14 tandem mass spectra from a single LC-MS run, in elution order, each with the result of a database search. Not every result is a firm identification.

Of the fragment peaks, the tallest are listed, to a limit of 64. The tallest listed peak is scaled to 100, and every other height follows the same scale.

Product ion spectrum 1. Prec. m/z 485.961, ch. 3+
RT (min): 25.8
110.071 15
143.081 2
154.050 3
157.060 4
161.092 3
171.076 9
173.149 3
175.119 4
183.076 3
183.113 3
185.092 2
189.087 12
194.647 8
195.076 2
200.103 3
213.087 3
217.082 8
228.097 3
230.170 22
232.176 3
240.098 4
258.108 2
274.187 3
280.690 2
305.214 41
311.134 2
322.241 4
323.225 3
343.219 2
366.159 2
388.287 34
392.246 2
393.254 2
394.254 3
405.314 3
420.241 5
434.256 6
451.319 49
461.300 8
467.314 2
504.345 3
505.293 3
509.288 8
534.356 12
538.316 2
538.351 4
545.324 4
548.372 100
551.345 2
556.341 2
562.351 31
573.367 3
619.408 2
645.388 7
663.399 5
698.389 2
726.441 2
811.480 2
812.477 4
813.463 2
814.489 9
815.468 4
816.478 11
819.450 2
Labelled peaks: 161.092 -> internal-TS-CO, 171.076 -> internal-TS-H2O, 189.087 -> internal-TS, 305.214 -> cleaved tag, 405.314 -> a1, 451.319 -> y1, 534.356 -> a2, 545.324 -> b2-NH3, 548.372 -> y2, 562.351 -> b2, 619.408 -> y3, 645.388 -> b3-H2O, 663.399 -> b3, 819.450 -> b5-H2O
Putative IDs:
1. K[+304.2071]ETSSAPK[+304.2071] (prob. 0.45)
2. [+304.2071]-KETSSAPK[+304.2071] (prob. 0.25)

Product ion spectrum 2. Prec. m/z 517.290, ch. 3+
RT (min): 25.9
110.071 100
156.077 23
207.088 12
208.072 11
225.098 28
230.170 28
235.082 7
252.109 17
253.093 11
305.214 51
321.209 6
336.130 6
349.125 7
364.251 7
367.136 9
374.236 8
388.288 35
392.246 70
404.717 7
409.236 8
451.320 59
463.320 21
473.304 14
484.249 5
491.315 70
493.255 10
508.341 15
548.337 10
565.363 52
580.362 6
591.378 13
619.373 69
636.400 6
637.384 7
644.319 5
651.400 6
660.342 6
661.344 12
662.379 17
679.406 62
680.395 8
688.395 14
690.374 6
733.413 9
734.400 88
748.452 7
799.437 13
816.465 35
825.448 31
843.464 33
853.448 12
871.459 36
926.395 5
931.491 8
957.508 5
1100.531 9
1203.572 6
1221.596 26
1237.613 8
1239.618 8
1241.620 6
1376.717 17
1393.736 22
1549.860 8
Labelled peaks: 110.071 -> immonium H, 225.098 -> internal-N[+0.9840]H-CO, 252.109 -> internal-HN, 253.093 -> internal-N[+0.9840]H, 305.214 -> cleaved tag, 364.251 -> a1, 367.136 -> internal-N[+0.9840]HN, 392.246 -> b1, 451.320 -> y1, 463.320 -> a2, 473.304 -> b2-H2O, 484.249 -> b6-H2O++, 491.315 -> b2, 493.255 -> b6++, 548.337 -> y2-NH3, 565.363 -> y2, 591.378 -> a3, 619.373 -> b3, 662.379 -> y3-NH3, 679.406 -> y3, 734.400 -> b4, 799.437 -> y4-NH3, 816.465 -> y4, 843.464 -> a5, 853.448 -> b5-H2O, 871.459 -> b5, 931.491 -> y5, 1549.860 -> p
Putative IDs:
1. [+304.2071]-SVQN[+0.9840]HNNK[+304.2071] (prob. 0.99)

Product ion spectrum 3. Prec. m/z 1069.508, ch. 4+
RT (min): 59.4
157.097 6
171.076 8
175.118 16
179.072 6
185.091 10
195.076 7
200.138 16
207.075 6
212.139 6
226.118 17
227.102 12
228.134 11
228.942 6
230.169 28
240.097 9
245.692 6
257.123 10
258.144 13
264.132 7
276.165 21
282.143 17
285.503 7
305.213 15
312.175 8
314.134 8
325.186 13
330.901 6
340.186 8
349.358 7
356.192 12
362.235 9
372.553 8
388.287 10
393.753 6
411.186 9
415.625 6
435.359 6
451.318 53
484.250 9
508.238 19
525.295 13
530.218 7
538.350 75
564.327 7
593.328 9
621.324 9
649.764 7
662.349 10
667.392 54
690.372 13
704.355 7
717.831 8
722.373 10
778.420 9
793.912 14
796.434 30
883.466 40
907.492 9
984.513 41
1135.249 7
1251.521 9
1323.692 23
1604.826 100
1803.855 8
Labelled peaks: 157.097 -> internal-SP-CO, 185.091 -> internal-SP, 200.138 -> a2, 226.118 -> internal-QP, 227.102 -> internal-PE, 228.134 -> b2, 257.123 -> internal-QQ, 264.132 -> internal-SPP-H2O, 282.143 -> internal-SPP, 305.213 -> cleaved tag, 314.134 -> internal-SPE, 325.186 -> internal-PQV, 340.186 -> internal-PEL, 356.192 -> b3, 411.186 -> internal-PSPE, 451.318 -> y1, 484.250 -> b4, 508.238 -> internal-PPSPE, 538.350 -> y2, 621.324 -> internal-PPSPEL, 662.349 -> y9++, 667.392 -> y3, 778.420 -> y4-H2O, 793.912 -> y12-H2O++, 796.434 -> y4, 883.466 -> y5, 984.513 -> y6, 1323.692 -> y9, 1604.826 -> y12
Putative IDs:
1. NIQQDNSEAGTQPQVQTDGQQTSQSPPSPELTSEESK[+304.2071] (prob. 0.90)

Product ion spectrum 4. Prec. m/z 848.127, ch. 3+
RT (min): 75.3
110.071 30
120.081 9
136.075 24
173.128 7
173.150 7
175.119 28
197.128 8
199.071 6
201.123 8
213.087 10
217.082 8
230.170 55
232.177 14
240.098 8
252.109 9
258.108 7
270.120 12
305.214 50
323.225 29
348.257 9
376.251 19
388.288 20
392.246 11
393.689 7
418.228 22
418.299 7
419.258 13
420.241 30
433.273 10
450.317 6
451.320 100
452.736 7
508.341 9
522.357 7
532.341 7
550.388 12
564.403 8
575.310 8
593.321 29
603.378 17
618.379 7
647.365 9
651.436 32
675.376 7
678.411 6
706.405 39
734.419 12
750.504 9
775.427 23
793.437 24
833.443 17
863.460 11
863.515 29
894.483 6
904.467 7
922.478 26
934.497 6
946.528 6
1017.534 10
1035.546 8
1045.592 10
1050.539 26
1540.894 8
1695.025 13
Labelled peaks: 305.214 -> cleaved tag, 392.246 -> b1, 451.320 -> y1, 550.388 -> y2, 575.310 -> b3-H2O, 593.321 -> b3, 651.436 -> y3, 678.411 -> a4, 706.405 -> b4, 775.427 -> b5-H2O, 793.437 -> b5, 863.515 -> y5, 894.483 -> a6, 904.467 -> b6-H2O, 922.478 -> b6, 1050.539 -> b7
Putative IDs:
1. [+304.2071]-SNSLSEQLTVNSNPDTVK[+304.2071] as its M+1 isotope (prob. 0.98)

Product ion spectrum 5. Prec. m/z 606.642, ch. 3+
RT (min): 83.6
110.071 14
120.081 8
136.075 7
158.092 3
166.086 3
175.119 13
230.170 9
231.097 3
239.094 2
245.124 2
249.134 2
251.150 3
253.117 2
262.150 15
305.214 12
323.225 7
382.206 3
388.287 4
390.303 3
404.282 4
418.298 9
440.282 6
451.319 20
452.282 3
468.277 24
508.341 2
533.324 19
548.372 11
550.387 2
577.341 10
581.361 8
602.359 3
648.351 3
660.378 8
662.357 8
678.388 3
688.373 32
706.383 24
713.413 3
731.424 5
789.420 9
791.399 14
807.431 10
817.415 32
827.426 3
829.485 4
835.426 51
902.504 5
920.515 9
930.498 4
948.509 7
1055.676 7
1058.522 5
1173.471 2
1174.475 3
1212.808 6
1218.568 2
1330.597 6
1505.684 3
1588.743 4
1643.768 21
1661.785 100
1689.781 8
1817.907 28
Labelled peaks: 158.092 -> y1-NH3, 175.119 -> y1, 245.124 -> y2-NH3, 262.150 -> y2, 305.214 -> cleaved tag, 602.359 -> y5, 829.485 -> y7, 1330.597 -> b10, 1817.907 -> p
Putative IDs:
1. [+304.2071]-SGGMSNELNNIISR with a sodium ion in place of a proton (+21.982 Da); the site is not settled (prob. 0.40)

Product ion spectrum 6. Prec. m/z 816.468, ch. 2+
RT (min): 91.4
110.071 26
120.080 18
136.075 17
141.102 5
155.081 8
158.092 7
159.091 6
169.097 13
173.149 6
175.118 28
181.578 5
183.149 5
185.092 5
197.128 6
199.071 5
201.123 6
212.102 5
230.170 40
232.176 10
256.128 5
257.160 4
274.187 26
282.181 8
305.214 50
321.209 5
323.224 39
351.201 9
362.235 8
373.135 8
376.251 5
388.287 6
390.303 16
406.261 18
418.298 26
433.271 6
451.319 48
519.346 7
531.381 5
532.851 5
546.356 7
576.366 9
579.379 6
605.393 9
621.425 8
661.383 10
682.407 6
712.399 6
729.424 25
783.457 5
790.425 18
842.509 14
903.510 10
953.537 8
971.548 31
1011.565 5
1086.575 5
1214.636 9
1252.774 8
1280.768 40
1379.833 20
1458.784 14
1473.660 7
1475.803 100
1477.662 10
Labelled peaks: 158.092 -> y1-NH3, 175.118 -> y1, 282.181 -> internal-IPA, 305.214 -> cleaved tag, 373.135 -> internal-QDE, 390.303 -> a1, 418.298 -> b1, 546.356 -> b2, 661.383 -> b3, 712.399 -> y7-NH3, 729.424 -> y7, 790.425 -> b4, 842.509 -> y8, 903.510 -> b5, 953.537 -> y9-H2O, 971.548 -> y9, 1086.575 -> y10, 1214.636 -> y11
Putative IDs:
1. [+304.2071]-IQDEIPALSVSR (prob. 0.98)

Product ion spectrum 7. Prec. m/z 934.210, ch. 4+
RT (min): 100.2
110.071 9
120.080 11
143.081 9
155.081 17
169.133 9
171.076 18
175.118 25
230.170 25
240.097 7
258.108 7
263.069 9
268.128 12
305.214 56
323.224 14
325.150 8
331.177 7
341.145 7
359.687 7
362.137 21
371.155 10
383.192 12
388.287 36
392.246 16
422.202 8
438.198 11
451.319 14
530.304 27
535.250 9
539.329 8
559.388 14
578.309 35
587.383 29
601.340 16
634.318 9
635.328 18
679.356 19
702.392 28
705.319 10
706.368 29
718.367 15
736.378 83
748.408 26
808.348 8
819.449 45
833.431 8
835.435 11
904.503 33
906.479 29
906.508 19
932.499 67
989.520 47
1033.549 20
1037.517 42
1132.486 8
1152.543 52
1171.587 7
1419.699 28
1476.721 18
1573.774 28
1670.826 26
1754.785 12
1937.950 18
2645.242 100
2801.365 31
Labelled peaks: 120.080 -> immonium F, 143.081 -> internal-GP[+15.9949]-CO, 155.081 -> internal-GP, 171.076 -> internal-GP[+15.9949], 175.118 -> y1, 240.097 -> internal-P[+15.9949]GS-H2O, 258.108 -> internal-P[+15.9949]GS, 268.128 -> internal-PGP[+15.9949], 305.214 -> cleaved tag, 325.150 -> internal-GPP[+15.9949]G, 341.145 -> internal-GP[+15.9949]P[+15.9949]G, 371.155 -> internal-P[+15.9949]P[+15.9949]GS, 383.192 -> internal-VGP[+15.9949]P[+15.9949], 392.246 -> b1, 422.202 -> internal-P[+15.9949]GPPG, 438.198 -> internal-PGP[+15.9949]P[+15.9949]G, 530.304 -> y5, 535.250 -> internal-PGP[+15.9949]P[+15.9949]GP, 578.309 -> b3, 601.340 -> y6, 679.356 -> b4, 718.367 -> b5-H2O, 736.378 -> b5, 748.408 -> y7, 819.449 -> y8, 833.431 -> b6, 904.503 -> a7, 906.479 -> y9, 932.499 -> b7, 989.520 -> b8, 1037.517 -> y10, 1152.543 -> y11, 1419.699 -> y14, 1476.721 -> y15, 1573.774 -> y16, 1670.826 -> y17, 1937.950 -> y20
Putative IDs:
1. [+304.2071]-SGETGPVGP[+15.9949]P[+15.9949]GSPGP[+15.9949]P[+15.9949]GPP[+15.9949]GPPGPGIDMSAFAGLGQR (prob. 0.15)
2. [+304.2071]-SGETGPVGP[+15.9949]P[+15.9949]GSP[+15.9949]GPP[+15.9949]GP[+15.9949]PGPPGPGIDMSAFAGLGQR (prob. 0.15)
3. [+304.2071]-SGETGPVGPP[+15.9949]GSP[+15.9949]GP[+15.9949]P[+15.9949]GP[+15.9949]PGPPGPGIDMSAFAGLGQR (prob. 0.10)
4. [+304.2071]-SGETGPVGP[+15.9949]P[+15.9949]GSP[+15.9949]GP[+15.9949]P[+15.9949]GPPGPPGPGIDMSAFAGLGQR (prob. 0.10)

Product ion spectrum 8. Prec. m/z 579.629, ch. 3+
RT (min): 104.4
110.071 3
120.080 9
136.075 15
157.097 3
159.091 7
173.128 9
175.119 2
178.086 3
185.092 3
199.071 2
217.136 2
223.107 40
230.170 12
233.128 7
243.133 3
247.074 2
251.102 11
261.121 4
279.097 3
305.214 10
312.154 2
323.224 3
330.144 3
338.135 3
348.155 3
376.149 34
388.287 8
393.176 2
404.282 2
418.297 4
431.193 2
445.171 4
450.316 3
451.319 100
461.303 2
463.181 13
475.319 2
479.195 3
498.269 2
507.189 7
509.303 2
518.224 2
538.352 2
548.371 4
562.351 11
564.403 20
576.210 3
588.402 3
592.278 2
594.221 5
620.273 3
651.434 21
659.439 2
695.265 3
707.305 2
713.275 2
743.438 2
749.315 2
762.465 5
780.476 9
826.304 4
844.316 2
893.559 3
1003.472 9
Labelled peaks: 136.075 -> immonium Y, 157.097 -> internal-SP-CO, 185.092 -> internal-SP, 223.107 -> a2, 233.128 -> internal-PY-CO, 243.133 -> internal-LE, 247.074 -> internal-DM, 251.102 -> b2, 261.121 -> internal-PY, 279.097 -> internal-YD, 305.214 -> cleaved tag, 330.144 -> internal-YSP-H2O, 338.135 -> b3, 348.155 -> internal-YSP, 376.149 -> internal-PYD, 451.319 -> y1, 463.181 -> internal-SPYD, 507.189 -> internal-PYDM, 564.403 -> y2, 620.273 -> internal-PYDML, 651.434 -> y3, 695.265 -> b6-H2O, 713.275 -> b6, 749.315 -> internal-PYDMLE, 762.465 -> y4-H2O, 780.476 -> y4, 826.304 -> b7-H2O, 844.316 -> b7, 893.559 -> y5
Putative IDs:
1. SYSPYDMLESIK[+304.2071] (prob. 0.99)

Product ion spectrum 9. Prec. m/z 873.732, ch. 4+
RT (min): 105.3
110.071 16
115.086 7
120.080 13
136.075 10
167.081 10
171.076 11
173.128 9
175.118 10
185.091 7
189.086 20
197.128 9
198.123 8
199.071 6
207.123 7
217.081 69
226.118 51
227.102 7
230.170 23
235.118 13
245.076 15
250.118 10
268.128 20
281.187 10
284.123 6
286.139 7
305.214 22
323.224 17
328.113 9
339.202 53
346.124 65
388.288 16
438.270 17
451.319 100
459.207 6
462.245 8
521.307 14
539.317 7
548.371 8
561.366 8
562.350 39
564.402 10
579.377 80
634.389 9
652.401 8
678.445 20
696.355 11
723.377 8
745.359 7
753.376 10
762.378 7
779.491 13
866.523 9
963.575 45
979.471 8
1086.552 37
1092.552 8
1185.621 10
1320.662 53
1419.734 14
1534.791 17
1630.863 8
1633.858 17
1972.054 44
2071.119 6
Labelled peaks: 110.071 -> immonium H, 167.081 -> internal-PS-H2O, 185.091 -> internal-PS, 189.086 -> a2, 197.128 -> internal-VP, 198.123 -> internal-PQ-CO, 199.071 -> b2-H2O, 207.123 -> internal-PH-CO, 217.081 -> b2, 226.118 -> internal-PQ, 227.102 -> internal-PE, 235.118 -> internal-PH, 245.076 -> internal-DE, 268.128 -> internal-PST-H2O, 284.123 -> internal-GPE, 286.139 -> internal-PST, 305.214 -> cleaved tag, 328.113 -> b3-H2O, 339.202 -> internal-LPQ, 346.124 -> b3, 438.270 -> internal-PQLV, 451.319 -> y1, 459.207 -> b4, 462.245 -> internal-HPNL, 539.317 -> internal-PQLVT, 561.366 -> y2-H2O, 562.350 -> y2-NH3, 579.377 -> y2, 652.401 -> internal-PQLVTL, 678.445 -> y3, 696.355 -> internal-PHPNLH, 779.491 -> y4, 866.523 -> y5, 963.575 -> y6
Putative IDs:
1. TDELPQLVTLPHPNLHGPEILDVPSTVQK[+304.2071] (prob. 0.90)

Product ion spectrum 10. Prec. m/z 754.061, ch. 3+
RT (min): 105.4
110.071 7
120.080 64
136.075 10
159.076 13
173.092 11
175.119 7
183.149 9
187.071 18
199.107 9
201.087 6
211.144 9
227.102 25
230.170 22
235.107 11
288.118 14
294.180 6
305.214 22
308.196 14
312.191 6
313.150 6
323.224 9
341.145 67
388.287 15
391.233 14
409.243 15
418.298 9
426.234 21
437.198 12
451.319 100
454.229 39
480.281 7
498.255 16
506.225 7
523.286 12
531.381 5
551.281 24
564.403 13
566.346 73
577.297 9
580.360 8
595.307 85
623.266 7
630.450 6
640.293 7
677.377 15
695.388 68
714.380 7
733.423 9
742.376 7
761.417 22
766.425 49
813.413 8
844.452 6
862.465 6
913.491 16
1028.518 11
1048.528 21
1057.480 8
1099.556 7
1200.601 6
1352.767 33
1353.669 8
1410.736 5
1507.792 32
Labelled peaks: 120.080 -> immonium F, 159.076 -> a2, 173.092 -> internal-TA, 183.149 -> internal-IP-CO, 187.071 -> b2, 199.107 -> internal-PE-CO, 201.087 -> internal-AE, 211.144 -> internal-IP, 227.102 -> internal-PE, 288.118 -> internal-TAD, 294.180 -> internal-PLT-H2O, 305.214 -> cleaved tag, 308.196 -> internal-LPP, 312.191 -> internal-PLT, 341.145 -> internal-PEN, 409.243 -> internal-PPLT, 451.319 -> y1, 454.229 -> internal-IPEN, 480.281 -> internal-PPLTA, 498.255 -> internal-PLTAD, 551.281 -> internal-PENLP, 566.346 -> y2, 595.307 -> internal-PPLTAD, 623.266 -> b6-NH3, 640.293 -> b6, 677.377 -> y3-H2O, 695.388 -> y3, 766.425 -> y4, 913.491 -> y5, 1028.518 -> y6, 1099.556 -> y7, 1200.601 -> y8, 1410.736 -> y10, 1507.792 -> y11
Putative IDs:
1. DAIPENLPPLTADFAEDK[+304.2071] (prob. 0.99)

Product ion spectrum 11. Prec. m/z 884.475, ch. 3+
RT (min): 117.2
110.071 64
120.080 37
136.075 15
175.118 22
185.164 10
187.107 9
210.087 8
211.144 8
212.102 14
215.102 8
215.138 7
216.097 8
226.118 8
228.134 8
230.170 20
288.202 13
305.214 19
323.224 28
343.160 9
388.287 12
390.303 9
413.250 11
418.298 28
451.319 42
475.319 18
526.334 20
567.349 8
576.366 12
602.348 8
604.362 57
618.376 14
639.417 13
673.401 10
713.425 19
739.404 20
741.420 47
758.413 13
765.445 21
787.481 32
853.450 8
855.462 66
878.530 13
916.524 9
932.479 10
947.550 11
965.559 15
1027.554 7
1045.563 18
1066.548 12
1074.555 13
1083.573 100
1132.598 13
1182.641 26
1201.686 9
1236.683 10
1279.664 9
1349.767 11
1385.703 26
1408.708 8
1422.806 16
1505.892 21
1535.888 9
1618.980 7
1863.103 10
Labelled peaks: 110.071 -> immonium H, 120.080 -> immonium F, 136.075 -> immonium Y, 175.118 -> y1, 288.202 -> y2, 305.214 -> cleaved tag, 390.303 -> a1, 418.298 -> b1, 618.376 -> b3, 765.445 -> b4, 878.530 -> b5, 947.550 -> b6-H2O, 965.559 -> b6, 1074.555 -> y9, 1385.703 -> y12
Putative IDs:
1. [+304.2071]-IEAFLSHYPVDSSWISPELR as its M+1 isotope (prob. 0.85)

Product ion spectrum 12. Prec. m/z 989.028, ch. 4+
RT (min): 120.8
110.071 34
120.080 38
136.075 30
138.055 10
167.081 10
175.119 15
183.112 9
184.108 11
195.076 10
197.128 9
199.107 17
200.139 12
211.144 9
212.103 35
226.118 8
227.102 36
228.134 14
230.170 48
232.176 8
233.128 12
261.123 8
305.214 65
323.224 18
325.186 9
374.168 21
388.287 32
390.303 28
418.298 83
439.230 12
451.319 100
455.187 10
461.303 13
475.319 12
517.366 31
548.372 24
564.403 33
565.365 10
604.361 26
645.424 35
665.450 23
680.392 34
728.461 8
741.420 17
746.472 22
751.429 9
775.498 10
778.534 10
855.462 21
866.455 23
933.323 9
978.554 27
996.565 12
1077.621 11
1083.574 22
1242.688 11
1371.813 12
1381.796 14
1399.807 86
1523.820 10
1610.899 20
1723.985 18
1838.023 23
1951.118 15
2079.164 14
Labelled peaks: 120.080 -> immonium F, 136.075 -> immonium Y, 305.214 -> cleaved tag, 325.186 -> internal-VQP, 390.303 -> a1, 418.298 -> b1, 451.319 -> y1, 455.187 -> internal-PNQD, 517.366 -> b2, 564.403 -> y2, 645.424 -> b3, 665.450 -> y3, 728.461 -> b4-H2O, 746.472 -> b4, 778.534 -> y4, 978.554 -> b6-H2O, 996.565 -> b6, 1077.621 -> b7-H2O
Putative IDs:
1. [+304.2071]-LVQTYSVFPNQDEM[+15.9949]SDVVVQPYNSLLTLK[+304.2071] as its M+1 isotope (prob. 0.45)
2. [+304.2071]-LVQTYSVFP[+15.9949]NQDEMSDVVVQPYNSLLTLK[+304.2071] as its M+1 isotope (prob. 0.20)
3. [+304.2071]-LVQTYSVFPNQDEMSDVVVQP[+15.9949]YNSLLTLK[+304.2071] as its M+1 isotope (prob. 0.20)

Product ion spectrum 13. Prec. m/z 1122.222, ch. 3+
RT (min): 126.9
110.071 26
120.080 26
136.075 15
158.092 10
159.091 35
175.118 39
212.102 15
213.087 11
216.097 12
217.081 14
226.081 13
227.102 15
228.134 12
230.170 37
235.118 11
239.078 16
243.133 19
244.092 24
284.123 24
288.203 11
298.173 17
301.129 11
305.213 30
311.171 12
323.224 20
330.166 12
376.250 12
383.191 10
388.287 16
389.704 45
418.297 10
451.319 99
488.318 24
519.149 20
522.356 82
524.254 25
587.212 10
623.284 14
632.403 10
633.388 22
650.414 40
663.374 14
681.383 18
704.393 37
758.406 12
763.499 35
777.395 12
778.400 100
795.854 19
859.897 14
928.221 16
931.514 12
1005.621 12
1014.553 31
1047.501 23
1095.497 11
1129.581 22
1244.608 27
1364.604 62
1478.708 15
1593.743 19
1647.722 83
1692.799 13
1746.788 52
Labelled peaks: 305.213 -> cleaved tag, 451.319 -> y1, 519.149 -> b4, 522.356 -> y2, 632.403 -> y3-H2O, 633.388 -> y3-NH3, 650.414 -> y3, 763.499 -> y4, 1005.621 -> y6
Putative IDs:
1. C[+57.0215]DQDAQNPLSAGLQGAC[+57.0215]LMETVELLQAK[+304.2071] (prob. 0.60)

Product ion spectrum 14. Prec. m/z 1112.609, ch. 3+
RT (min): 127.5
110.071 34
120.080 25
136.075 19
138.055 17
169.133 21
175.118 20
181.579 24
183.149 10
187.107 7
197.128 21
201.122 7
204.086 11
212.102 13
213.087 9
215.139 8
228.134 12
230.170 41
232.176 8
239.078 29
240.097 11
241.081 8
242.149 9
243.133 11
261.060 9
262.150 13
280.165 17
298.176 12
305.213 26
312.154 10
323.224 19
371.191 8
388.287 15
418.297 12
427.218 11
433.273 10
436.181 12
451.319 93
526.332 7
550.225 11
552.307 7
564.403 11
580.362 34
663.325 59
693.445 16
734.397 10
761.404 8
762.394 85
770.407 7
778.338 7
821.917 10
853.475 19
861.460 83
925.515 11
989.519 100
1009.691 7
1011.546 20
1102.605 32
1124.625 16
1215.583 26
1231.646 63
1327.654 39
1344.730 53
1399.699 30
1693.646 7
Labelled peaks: 169.133 -> internal-PV-CO, 197.128 -> internal-PV, 201.122 -> internal-VT, 215.139 -> internal-LE-CO, 228.134 -> internal-VQ, 242.149 -> internal-QL, 243.133 -> internal-LE, 280.165 -> internal-PVT-H2O, 298.176 -> internal-PVT, 305.213 -> cleaved tag, 371.191 -> internal-QLE, 427.218 -> internal-PVTE, 433.273 -> b1, 451.319 -> y1, 580.362 -> y2, 663.325 -> b3, 693.445 -> y3, 734.397 -> a4, 762.394 -> b4, 853.475 -> y4, 861.460 -> b5, 989.519 -> b6, 1011.546 -> y6, 1102.605 -> b7, 1124.625 -> y7, 1231.646 -> b8, 1344.730 -> b9
Putative IDs:
1. [+304.2071]-QDDVVQLELPVTEAQQLLSAC[+57.0215]IEK[+304.2071] as its M+1 isotope (prob. 0.99)

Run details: The sample under study is from Mus musculus. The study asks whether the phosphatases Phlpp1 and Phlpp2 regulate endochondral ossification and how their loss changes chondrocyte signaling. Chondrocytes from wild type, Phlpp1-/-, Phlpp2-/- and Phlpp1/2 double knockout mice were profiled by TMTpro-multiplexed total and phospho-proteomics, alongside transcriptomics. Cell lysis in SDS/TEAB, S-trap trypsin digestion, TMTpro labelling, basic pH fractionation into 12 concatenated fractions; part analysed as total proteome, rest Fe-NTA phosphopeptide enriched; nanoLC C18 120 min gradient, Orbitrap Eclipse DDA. Conditions of this sample: material: chondrocytes; extract: total protein (unenriched); fraction: 01. enzyme=trypsin.